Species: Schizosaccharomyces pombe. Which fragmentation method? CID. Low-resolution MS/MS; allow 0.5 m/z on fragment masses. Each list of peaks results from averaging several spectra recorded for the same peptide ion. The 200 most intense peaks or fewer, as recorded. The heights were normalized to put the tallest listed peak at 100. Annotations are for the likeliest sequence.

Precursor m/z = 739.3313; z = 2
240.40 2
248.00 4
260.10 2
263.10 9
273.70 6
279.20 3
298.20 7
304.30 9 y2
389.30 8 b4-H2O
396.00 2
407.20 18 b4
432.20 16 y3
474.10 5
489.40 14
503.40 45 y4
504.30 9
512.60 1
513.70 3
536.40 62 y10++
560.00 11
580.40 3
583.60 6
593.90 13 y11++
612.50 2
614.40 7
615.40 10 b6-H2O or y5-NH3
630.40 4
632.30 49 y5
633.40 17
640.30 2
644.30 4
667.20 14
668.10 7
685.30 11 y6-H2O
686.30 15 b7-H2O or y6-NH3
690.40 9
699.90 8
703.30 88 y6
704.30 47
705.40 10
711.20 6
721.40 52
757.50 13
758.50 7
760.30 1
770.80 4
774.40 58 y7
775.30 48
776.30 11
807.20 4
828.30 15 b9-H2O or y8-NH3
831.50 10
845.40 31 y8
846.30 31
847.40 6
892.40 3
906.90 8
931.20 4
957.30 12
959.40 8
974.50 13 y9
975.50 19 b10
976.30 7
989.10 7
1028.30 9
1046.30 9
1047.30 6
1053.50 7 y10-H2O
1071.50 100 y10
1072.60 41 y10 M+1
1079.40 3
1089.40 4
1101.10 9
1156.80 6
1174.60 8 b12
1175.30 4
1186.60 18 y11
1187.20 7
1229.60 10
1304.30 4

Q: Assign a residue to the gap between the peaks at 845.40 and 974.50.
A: A gap of 129.10 fits glutamate (E), residue mass 129.04.

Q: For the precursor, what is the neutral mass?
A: Result 1476.648 Da; calc: (m/z − 1.00728) × 2.

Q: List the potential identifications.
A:
1) GSFDPEAAAEAQER (0.99)

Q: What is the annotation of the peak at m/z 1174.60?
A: The ion b12 accounts for m/z 1174.60: the first 12 residues (GSFDPEAAAEAQ), charge 1+.